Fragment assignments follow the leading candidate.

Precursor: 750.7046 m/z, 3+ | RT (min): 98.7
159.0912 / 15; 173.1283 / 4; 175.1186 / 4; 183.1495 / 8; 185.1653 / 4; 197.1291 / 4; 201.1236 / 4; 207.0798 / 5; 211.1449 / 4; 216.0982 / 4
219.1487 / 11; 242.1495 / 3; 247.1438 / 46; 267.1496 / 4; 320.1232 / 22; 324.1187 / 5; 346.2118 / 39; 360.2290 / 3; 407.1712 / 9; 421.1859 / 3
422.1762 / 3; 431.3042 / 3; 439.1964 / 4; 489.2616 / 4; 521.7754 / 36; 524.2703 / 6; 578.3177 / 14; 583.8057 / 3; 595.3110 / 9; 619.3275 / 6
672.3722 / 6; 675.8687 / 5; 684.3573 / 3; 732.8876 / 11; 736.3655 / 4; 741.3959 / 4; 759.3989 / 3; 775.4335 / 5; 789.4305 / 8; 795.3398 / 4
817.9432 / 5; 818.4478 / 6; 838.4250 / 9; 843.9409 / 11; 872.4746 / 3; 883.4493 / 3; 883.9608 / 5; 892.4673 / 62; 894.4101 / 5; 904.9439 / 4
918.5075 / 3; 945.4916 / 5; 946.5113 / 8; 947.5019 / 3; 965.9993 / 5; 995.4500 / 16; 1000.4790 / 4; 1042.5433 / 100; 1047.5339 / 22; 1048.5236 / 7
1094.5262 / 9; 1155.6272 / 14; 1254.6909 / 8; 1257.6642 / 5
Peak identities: 207.0798 y2, 838.4250 y9, 843.9409 y16++, 892.4673 y17++, 320.1232 b3, 883.9608 y17-NH3++
Call: GDFFPPERPQQLPHGLGGIGM (0.85)
Modifications: none | Elemental formula: C102H152N28O28S | Calculated monoisotopic mass: 2249.1052 Da | Share of listed intensity explained: 17% | Cleavages seen: 5 of 20 | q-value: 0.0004 | Residues the ladder does not order: G1-F3, P6-L12, P13-I19, G20-M21

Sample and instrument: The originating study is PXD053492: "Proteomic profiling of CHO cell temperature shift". In terms of species, the sample is from Cricetulus griseus. Recorded for this sample: strain: CHO-K1 (monoclonal antibody producing); material: cells; medium: SFM-II; treatment: 37 °C (no shift). Proteins were digested with trypsin. Recorded with HCD fragmentation (instrument: Orbitrap Eclipse).